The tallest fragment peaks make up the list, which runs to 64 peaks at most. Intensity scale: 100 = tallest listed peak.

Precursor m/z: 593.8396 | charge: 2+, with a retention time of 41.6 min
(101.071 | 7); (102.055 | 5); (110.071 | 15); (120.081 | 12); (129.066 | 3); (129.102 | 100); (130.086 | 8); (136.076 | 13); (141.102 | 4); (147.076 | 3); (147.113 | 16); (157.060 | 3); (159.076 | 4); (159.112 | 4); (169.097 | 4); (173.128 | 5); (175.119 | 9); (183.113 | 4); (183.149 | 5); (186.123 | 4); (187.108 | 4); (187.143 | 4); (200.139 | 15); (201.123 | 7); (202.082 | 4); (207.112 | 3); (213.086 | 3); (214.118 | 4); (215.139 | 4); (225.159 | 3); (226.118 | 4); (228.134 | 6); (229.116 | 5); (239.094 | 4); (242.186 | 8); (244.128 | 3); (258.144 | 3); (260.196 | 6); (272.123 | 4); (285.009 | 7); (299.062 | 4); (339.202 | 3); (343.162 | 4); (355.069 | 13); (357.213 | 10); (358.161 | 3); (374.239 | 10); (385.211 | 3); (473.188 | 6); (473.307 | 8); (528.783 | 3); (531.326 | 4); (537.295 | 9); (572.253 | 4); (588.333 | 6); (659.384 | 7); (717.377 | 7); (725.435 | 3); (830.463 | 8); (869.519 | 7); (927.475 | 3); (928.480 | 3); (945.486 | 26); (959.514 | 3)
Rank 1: LKDLEDVNLK
Estimated confidence: 0.99
Modified residues: none
Theoretical neutral mass: 1185.6605 Da
Precursor error: +3.5 ppm
Intensity explained: 52%
Bonds covered: 9 of 9
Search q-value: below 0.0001
Order not fixed by the main ion series: none
Fragment ions:
(101.071 | 7) (?); (102.055 | 5) (imm. E); (110.071 | 15) (?); (120.081 | 12) (?); (129.066 | 3) (?); (129.102 | 100) (y1-H2O); (130.086 | 8) (y1-NH3); (136.076 | 13) (?); (141.102 | 4) (?); (147.076 | 3) (?); (147.113 | 16) (y1); (157.060 | 3) (?); (159.076 | 4) (?); (159.112 | 4) (?); (169.097 | 4) (?); (173.128 | 5) (?); (175.119 | 9) (?); (183.113 | 4) (?); (183.149 | 5) (?); (186.123 | 4) (?); (187.108 | 4) (?); (187.143 | 4) (?); (200.139 | 15) (?); (201.123 | 7) (?); (202.082 | 4) (?); (207.112 | 3) (?); (213.086 | 3) (?); (214.118 | 4) (?); (215.139 | 4) (?); (225.159 | 3) (b2-NH3); (226.118 | 4) (?); (228.134 | 6) (?); (229.116 | 5) (?); (239.094 | 4) (?); (242.186 | 8) (b2); (244.128 | 3) (?); (258.144 | 3) (?); (260.196 | 6) (y2); (272.123 | 4) (?); (285.009 | 7) (?); (299.062 | 4) (?); (339.202 | 3) (b3-H2O); (343.162 | 4) (?); (355.069 | 13) (?); (357.213 | 10) (b3); (358.161 | 3) (int DLE); (374.239 | 10) (y3); (385.211 | 3) (?); (473.188 | 6) (int DLED); (473.307 | 8) (y4); (528.783 | 3) (y9-NH3 2+); (531.326 | 4) (?); (537.295 | 9) (y9 2+); (572.253 | 4) (?); (588.333 | 6) (y5); (659.384 | 7) (?); (717.377 | 7) (y6); (725.435 | 3) (?); (830.463 | 8) (y7); (869.519 | 7) (?); (927.475 | 3) (b8); (928.480 | 3) (b8 iso1); (945.486 | 26) (y8); (959.514 | 3) (?)

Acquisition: The specimen is from Drosophila melanogaster. The proteins had been digested by trypsin. Run on Q Exactive, fragmented with HCD.